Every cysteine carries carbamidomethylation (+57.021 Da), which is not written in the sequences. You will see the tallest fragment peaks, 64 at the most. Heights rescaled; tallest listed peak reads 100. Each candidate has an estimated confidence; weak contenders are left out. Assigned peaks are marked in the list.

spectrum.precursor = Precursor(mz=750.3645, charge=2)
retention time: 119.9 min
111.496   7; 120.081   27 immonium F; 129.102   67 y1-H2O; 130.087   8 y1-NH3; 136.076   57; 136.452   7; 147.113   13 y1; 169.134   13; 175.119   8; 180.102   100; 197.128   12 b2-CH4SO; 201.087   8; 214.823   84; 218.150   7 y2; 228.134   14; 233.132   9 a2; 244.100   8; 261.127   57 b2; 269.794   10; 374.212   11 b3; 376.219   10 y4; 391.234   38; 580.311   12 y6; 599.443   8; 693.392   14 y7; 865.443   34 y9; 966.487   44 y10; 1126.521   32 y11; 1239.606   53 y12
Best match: LM(ox)LCTGDLGFSAAK
P(correct): 99%
Not ruled out: nothing close
PTMs: oxidation on M2 | Precursor error: -1.0 ppm | Matched intensity: 53% | Backbone bonds with an ion: 9 of 13 | Source protein: Serine--tRNA ligase (serS, B9L7B0) | Neutral mass: 1498.714 Da | Specificity: one end was not made by the enzyme | Stretches of unproven order: L1-M2, G6-D7, G9-F10, S11-A12

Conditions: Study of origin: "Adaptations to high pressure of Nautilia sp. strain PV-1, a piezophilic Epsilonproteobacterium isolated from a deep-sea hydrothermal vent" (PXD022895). Organism: Nautilia sp. PV-1. Conditions of this sample: strain: PV-1; material: cells; genome: NZ_CP026530. Protease: trypsin. Acquisition was done on Q Exactive HF.